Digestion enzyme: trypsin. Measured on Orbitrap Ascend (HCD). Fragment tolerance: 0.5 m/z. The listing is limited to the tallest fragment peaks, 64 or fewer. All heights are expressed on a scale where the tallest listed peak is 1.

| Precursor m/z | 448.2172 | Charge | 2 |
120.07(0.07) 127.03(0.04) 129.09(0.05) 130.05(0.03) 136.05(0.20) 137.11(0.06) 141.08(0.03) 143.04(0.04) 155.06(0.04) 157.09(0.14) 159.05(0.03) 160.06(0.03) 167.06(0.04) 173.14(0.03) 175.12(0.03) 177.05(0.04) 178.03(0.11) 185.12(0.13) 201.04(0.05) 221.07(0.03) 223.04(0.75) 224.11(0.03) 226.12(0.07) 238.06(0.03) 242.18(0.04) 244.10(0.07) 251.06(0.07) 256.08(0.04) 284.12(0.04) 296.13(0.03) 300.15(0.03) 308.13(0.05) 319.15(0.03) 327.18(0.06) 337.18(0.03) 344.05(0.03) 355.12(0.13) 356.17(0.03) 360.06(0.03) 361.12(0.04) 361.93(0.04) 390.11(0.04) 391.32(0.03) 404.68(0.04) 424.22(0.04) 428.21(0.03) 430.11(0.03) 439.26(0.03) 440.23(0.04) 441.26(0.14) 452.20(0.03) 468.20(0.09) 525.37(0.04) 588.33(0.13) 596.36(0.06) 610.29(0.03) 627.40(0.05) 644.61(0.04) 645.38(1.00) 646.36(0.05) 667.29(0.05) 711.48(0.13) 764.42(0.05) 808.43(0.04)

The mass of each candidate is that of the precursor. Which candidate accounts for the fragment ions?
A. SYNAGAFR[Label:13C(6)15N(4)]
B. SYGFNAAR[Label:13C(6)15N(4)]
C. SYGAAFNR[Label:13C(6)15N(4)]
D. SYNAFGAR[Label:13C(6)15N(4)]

(B)
b and y ions that find a matching peak: 6 for A, 12 for B, 8 for C and 7 for D.

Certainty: near certain
Assigned peaks: 120.07 = imm(F); 136.05 = imm(Y); 185.12 = y1; 223.04 = a2; 251.06 = b2; 256.08 = y2; 308.13 = b3; 327.18 = y3; 424.22 = y4-NH3; 441.26 = y4; 588.33 = y5; 645.38 = y6; 646.36 = y6 isotope; 711.48 = b7; 808.43 = y7